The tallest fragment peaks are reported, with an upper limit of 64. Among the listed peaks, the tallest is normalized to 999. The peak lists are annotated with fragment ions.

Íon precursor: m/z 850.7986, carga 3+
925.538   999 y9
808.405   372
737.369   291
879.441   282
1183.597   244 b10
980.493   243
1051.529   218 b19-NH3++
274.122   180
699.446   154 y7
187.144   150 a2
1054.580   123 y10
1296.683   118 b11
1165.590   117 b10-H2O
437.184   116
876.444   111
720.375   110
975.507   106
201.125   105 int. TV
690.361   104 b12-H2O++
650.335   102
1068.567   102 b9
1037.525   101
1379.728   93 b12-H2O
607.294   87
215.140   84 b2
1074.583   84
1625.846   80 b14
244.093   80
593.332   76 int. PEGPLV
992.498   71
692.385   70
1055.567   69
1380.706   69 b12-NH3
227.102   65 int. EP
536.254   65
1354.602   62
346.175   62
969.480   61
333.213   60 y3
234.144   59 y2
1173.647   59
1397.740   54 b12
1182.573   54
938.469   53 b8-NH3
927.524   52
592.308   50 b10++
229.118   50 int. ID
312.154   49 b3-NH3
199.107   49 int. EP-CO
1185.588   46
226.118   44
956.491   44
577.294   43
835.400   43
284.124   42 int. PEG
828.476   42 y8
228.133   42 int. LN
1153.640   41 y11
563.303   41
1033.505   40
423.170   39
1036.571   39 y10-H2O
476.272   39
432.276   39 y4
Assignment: TLNINVHYIDITVEPEGPLVVSK
Confidence: 99%
Modifications: none | Elemental formula: C116H188N28O36 | Mass error: -0.1 ppm | Matched intensity: 52% | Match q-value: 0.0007 | Source protein: Basal cell adhesion molecule isoform 1 precursor (bcam, A0AB13A3N4) | Protein positions: 334-356 | Protein's organism: Danio rerio | Neutral mass: 2549.374 Da | Residues whose order the peaks leave open: T1-L2, N3-I9, G17-L19, S22-K23

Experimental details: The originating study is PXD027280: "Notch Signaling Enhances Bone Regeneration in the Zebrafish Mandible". Sample origin: Danio rerio. Sample details: material: regenerating mandible tissue. The proteins underwent trypsin digestion. Note that the instrument was Q Exactive HF. Fragments with a clear isotope pattern were recalculated as singly charged ions.